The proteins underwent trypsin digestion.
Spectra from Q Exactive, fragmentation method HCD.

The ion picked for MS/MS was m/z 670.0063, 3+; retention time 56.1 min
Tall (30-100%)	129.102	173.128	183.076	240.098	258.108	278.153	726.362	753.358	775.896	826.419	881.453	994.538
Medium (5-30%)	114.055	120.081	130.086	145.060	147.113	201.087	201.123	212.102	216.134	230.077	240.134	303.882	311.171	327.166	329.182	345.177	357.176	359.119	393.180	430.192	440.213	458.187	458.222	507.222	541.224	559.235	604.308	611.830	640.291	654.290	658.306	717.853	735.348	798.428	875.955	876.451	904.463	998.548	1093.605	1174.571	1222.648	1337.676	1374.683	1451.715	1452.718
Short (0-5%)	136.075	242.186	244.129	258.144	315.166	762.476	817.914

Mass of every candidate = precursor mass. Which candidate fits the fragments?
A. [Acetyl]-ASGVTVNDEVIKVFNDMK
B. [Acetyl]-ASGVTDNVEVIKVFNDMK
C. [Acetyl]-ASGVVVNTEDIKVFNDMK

Best fit: A
Ion matches (b and y): 23 for A, 20 for B and 15 for C.

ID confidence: secure
Marked peaks:
mz,ion
147.113,y1
278.153,y2
393.180,y3
507.222,y4
654.290,y5
753.358,y6
881.453,y7
994.538,y8
1093.605,y9
1222.648,y10
611.830,y10^2
1337.676,y11
1451.715,y12
726.362,y12^2
775.896,y13^2
826.419,y14^2
875.955,y15^2
904.463,y16^2
114.055,b1
201.087,b2
258.108,b3
357.176,b4
458.222,b5
129.102,y1-H2O
130.086,y1-NH3
735.348,y6-H2O
717.853,y12-NH3^2
817.914,y14-NH3^2
183.076,b2-H2O
240.098,b3-H2O
440.213,b5-H2O
329.182,a4
145.060,internal SG
173.128,internal VT-CO
201.123,internal VT
230.077,internal ND
240.134,internal GVT-H2O
242.186,internal IK
244.129,internal SGV
258.144,internal GVT
315.166,internal TVN
345.177,internal SGVT
359.119,internal NDE
430.192,internal TVND
458.187,internal VNDE
120.081,F immonium
876.451,y15^2 M+1
1452.718,y12 M+1